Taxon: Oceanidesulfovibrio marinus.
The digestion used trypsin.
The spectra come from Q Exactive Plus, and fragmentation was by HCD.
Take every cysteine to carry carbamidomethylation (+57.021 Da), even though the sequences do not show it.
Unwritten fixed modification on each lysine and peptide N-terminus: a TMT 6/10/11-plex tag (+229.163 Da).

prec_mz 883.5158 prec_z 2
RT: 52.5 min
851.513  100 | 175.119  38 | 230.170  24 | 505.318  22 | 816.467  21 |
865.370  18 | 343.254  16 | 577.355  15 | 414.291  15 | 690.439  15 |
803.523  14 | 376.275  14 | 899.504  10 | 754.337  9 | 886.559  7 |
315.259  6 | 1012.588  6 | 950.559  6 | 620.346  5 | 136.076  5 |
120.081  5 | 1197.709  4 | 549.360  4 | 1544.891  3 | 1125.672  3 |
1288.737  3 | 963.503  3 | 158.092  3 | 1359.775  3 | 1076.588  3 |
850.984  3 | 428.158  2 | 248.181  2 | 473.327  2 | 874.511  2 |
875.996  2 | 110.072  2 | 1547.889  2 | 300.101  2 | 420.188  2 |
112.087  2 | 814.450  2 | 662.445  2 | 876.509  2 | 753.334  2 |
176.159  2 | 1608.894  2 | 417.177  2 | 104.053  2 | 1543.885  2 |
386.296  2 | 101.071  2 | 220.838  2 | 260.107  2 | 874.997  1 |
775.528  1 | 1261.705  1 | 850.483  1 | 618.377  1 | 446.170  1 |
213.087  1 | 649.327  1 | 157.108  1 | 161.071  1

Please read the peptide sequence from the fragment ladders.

Charge 2+ and m/z 883.5158 put the neutral mass of the precursor at 1765.017 Da.

With water plus a proton (19.018) as the starting point, the y ladder from the C-terminus reads:
y1 376.275: +357.257 = K(+229.16)
y2 505.318: +129.043 = E
y3 620.346: +115.028 = D
y5 816.467: +196.121 = a gap that fits P + V (order open)
y6 963.503: +147.036 = M(+15.99)
y7 1076.588: +113.085 = L/I
Last y ion to MH+: 689.44 = a stretch of undetermined residues

The b series is read from the N-terminus and starts from a proton (1.007):
b1 343.254: +342.247 = L/I with the terminal +229.16
b2 414.291: +71.037 = A
b3 577.355: +163.064 = Y
b4 690.439: +113.084 = L/I
b5 803.523: +113.084 = L/I
b6 950.559: +147.036 = M(+15.99)
b(n) 1261.705: +311.146 = a stretch of undetermined residues
What is left from the last b ion to MH+ less water: 486.31 = a gap that fits E + K(+229.16) (order open)

Putting the steps together: LAYLLM(+15.99)<196.121>DEK. This is not a full sequence. L = Leu or Ile.

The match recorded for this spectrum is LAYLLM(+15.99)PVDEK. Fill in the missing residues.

PV weighs 196.121, for the gap of 196.121.
Whole peptide: calculated 1765.010 Da, measured 1765.017.

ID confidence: 99%
Fragment matches: parent-CH4SO²⁺ 851.51; tag ion 230.17; y(2) 505.32; y(5) 816.47; b(1) 343.25; b(3) 577.36; b(2) 414.29; b(4) 690.44; b(5) 803.52; y(1) 376.28; y(6)-CH4SO 899.50; b(6)-CH4SO 886.56; a(1) 315.26; y(7)-CH4SO 1012.59; b(6) 950.56; y(3) 620.35; imm(Y) 136.08; b(9)-CH4SO 1197.71; a(3) 549.36; y(8)-CH4SO 1125.67; y(9)-CH4SO 1288.74; y(6) 963.50; y(10)-CH4SO 1359.78; y(7) 1076.59; parent-H2O²⁺ 874.51; a(4) 662.45; imm(M) 104.05; a(2) 386.30; parent-NH3²⁺ 875.00; a(5) 775.53; b(9) 1261.71